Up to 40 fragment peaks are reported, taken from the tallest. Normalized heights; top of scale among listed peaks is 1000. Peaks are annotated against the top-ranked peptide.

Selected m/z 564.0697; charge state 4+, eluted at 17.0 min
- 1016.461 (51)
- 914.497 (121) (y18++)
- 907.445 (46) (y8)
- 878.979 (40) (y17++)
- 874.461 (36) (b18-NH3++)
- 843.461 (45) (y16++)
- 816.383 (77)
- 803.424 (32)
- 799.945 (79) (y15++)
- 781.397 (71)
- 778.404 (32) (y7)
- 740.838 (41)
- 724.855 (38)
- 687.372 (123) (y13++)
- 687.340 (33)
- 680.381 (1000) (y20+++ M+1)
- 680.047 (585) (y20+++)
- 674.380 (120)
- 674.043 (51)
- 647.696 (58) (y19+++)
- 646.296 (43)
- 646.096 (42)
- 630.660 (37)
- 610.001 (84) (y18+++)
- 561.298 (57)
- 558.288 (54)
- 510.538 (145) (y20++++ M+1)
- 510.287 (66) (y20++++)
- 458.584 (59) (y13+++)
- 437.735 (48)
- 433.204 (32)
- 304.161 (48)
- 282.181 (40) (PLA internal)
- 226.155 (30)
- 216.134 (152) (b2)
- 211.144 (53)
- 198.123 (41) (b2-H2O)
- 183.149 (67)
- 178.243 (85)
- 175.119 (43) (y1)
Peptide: SKPLAASPKPAGLKESSDKVSR
Est. probability: 0.90
Mods: none | Molecular formula: C97H169N29O32 | Precursor error: +0.4 ppm | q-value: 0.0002 | Organism: Homo sapiens | Measured neutral mass: 2252.250 Da

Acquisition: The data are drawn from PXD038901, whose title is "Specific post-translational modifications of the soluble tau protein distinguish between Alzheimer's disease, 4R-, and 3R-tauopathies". Sample organism: Homo sapiens. Sample details: material: post mortem brain cortex. Proteins were digested with trypsin. The mass spectrometer used was Orbitrap Fusion Lumos, with HCD as the fragmentation method.